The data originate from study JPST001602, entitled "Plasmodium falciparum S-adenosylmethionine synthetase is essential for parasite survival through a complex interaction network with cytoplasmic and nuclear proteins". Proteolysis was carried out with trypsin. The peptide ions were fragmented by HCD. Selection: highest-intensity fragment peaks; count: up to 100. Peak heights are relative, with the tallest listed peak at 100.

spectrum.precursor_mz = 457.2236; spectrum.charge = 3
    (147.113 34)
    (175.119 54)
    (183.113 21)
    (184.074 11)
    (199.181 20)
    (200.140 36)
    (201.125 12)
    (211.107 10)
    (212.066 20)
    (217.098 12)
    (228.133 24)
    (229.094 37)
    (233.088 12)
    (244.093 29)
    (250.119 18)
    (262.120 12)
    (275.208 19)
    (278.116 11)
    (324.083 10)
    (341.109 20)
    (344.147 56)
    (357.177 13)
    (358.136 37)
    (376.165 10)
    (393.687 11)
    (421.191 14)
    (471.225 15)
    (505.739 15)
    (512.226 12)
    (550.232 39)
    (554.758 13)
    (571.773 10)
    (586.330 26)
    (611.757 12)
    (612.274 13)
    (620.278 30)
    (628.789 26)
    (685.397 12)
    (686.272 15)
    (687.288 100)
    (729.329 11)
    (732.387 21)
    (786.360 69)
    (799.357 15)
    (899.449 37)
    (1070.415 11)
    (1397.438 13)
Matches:
- INNELVHEMDR 99%
PTMs: none | Formula: C56H92N18O20S | Calculated monoisotopic mass: 1368.6456 Da | Matched intensity: 61% | Cleavages seen: 8 of 10 | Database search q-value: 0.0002 | Measured neutral mass: 1368.649 Da | Stretches of unproven order: N3-E4, M9-D10
Ions assigned: 175.119 is y1 +R | 421.191 is y3 +MD | 550.232 is y4 +E | 687.288 is y5 +H | 344.147 is y5^2 | 786.360 is y6 +V | 393.687 is y6^2 | 899.449 is y7 +L | 571.773 is y9^2 +NE | 628.789 is y10^2 +N | 228.133 is b2 +IN | 471.225 is b4 +NE | 505.739 is y8-18^2 | 620.278 is y10-17^2 | 211.107 is b2-17 | 200.140 is a2 | 229.094 is NN internal | 244.093 is NE internal | 357.177 is NEL internal | 358.136 is NNE internal